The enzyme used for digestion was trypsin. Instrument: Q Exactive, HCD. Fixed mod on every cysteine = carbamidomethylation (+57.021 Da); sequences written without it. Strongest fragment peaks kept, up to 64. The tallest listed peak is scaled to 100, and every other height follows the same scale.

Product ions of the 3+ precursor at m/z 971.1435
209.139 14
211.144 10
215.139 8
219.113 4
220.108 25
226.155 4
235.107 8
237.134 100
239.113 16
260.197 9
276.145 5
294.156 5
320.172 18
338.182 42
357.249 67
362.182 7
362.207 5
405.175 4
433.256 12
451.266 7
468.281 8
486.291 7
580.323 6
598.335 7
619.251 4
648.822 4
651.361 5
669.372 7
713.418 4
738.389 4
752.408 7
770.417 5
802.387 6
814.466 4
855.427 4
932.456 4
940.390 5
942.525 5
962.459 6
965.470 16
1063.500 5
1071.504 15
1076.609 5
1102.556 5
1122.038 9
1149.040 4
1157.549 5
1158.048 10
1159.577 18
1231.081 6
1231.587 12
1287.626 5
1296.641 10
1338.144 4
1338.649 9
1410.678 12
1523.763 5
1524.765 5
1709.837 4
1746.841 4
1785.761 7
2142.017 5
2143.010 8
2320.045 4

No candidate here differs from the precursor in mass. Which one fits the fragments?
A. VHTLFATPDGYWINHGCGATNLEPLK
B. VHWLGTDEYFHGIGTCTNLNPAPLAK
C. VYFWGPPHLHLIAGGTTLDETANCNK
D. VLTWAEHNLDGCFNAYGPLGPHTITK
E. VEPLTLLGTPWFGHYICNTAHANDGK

A - VHTLFATPDGYWINHGCGATNLEPLK. Matching the b and y ions to the spectrum gives 28 for A, 2 for B, 0 for C, 0 for D and 0 for E.

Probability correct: 99%
Fragment annotation:
237.13	b2
357.25	y3
338.18	b3
1159.58	y11
320.17	b3-H2O
965.47	y17 2+
239.11	internal HT
1071.50	y19 2+
209.14	a2
1410.68	y13
433.26	b4-H2O
1231.59	y22 2+ iso1
1296.64	y12
211.14	internal PL
1158.05	y21 2+ iso1
1338.65	y24 2+ iso1
260.20	y2
1122.04	y20 2+
215.14	internal TL
2143.01	y19 iso1
468.28	y4-H2O
752.41	b7-H2O
451.27	b4
669.37	b6
598.34	b5
486.29	y4
580.32	b5-H2O
1231.08	y22 2+
1524.77	y14 iso1
362.21	internal TLF
1287.63	y23 2+
770.42	b7
1157.55	y21 2+
1523.76	y14
1102.56	y10
651.36	b6-H2O
2142.02	y19
942.53	y9
619.25	internal PDGYW
1338.14	y24 2+
1709.84	y15
814.47	y7
1149.04	y21-NH3 2+
648.82	y12 2+
219.11	internal FA
855.43	y15 2+
713.42	y6